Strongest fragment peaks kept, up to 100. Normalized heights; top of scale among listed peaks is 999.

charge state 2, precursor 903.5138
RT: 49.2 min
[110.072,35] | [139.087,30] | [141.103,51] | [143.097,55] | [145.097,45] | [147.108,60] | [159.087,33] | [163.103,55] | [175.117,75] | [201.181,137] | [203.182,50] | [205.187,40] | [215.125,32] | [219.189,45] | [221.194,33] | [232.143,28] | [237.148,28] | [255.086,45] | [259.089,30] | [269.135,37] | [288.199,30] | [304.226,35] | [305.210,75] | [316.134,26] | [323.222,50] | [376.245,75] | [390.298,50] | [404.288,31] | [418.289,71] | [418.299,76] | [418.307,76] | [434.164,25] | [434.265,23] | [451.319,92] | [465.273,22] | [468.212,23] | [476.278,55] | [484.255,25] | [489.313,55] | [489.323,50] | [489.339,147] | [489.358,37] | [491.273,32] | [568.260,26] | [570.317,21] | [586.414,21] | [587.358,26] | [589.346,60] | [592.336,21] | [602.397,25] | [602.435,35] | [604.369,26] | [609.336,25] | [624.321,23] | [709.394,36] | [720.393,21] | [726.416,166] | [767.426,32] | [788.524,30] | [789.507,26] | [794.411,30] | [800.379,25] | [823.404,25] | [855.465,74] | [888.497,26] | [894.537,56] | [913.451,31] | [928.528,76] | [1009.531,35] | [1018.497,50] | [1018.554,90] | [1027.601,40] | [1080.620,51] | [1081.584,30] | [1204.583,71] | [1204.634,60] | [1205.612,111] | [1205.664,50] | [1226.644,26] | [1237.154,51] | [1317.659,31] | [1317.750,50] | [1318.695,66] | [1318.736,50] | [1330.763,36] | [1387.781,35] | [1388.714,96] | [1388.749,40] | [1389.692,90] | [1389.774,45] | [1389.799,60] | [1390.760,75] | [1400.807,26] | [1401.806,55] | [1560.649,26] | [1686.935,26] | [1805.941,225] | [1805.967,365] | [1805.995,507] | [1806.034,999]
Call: [+304.2054]-LALWYEHLGMIR
Confidence in the match: very strong, 99%
Modified residues: an iTRAQ 8-plex tag on the N-terminus; Molecular formula: C78[13C]7H132N21[15N]O19S; Monoisotopic mass: 1804.9965 Da; Explained intensity: 17%; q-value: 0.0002
Peak assignments: 175.117 is y(1)+, 288.199 is y(2)+, 589.346 is y(5)+, 726.416 is y(6)+, 855.465 is y(7)+, 1018.497 is y(8)+, 1204.583 is y(9)+, 1317.659 is y(10)+, 1388.714 is y(11)+, 418.299 is b(1)+, 489.339 is b(2)+, 1080.620 is b(6)+, 609.336 is b(7)++, 1330.763 is b(8)+, 1387.781 is b(9)+, 709.394 is y(6)-NH3+, 390.298 is a(1)+, 110.072 is immonium H

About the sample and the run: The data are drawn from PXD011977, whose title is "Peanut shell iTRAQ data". Material from Arachis hypogaea was analysed. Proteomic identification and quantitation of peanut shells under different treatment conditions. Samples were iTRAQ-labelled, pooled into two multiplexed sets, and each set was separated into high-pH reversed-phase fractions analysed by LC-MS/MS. The sample: run type: fraction series; material: shell; extract: high-pH reversed-phase peptide fraction; itraq channels: mixed treatment conditions. For digestion, trypsin was used. Instrument = TripleTOF 5600.